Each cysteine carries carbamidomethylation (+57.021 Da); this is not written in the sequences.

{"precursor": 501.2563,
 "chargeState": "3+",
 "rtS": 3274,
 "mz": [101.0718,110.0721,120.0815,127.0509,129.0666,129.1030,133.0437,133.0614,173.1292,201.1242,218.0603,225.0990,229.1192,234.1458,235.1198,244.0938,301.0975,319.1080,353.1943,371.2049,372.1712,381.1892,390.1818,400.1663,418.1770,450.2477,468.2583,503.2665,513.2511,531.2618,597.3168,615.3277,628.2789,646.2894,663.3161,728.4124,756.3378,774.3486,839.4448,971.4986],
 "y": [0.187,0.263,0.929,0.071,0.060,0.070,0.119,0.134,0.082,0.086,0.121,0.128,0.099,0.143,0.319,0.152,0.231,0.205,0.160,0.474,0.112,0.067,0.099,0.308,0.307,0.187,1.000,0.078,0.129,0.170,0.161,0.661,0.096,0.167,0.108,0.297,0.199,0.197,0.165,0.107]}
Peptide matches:
1) CGTVLDQIFPHSK	0.99
Explained intensity: 94%
Backbone bonds with an ion: 10 of 12
Protein match: Myeloid zinc finger 1 (MZF1, P28698)
Protein's organism: Homo sapiens
Observed mass: 1500.747 Da
Peak identities: y4 = 468.2583, imm. F = 120.0815, y5 = 615.3277, y3 = 371.2049, int(PH) = 235.1198, b4-H2O = 400.1663, b4 = 418.1770, y6 = 728.4124, imm. H = 110.0721, b3-H2O = 301.0975, b3 = 319.1080, b7-H2O = 756.3378, b7 = 774.3486, imm. Q = 101.0718, y4-H2O = 450.2477, b5 = 531.2618, b6 = 646.2894, y7-NH3 = 839.4448, y5-H2O = 597.3168, y3-H2O = 353.1943, int(DQ) = 244.0938, y2 = 234.1458, b5-H2O = 513.2511, int(HS) = 225.0990, b2 = 218.0603, a1 = 133.0437, y8 = 971.4986, a4 = 390.1818, int(LD) = 229.1192, b6-H2O = 628.2789, int(TV) = 201.1242, int(TV-CO) = 173.1292, a5 = 503.2665, y1-H2O = 129.1030

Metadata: The sample originates from Homo sapiens. Conditions of this sample: strain: U2OS; material: cells; method: Q Exactive HF; fraction: F2. Protein cleavage by trypsin. Ions fragmented via HCD.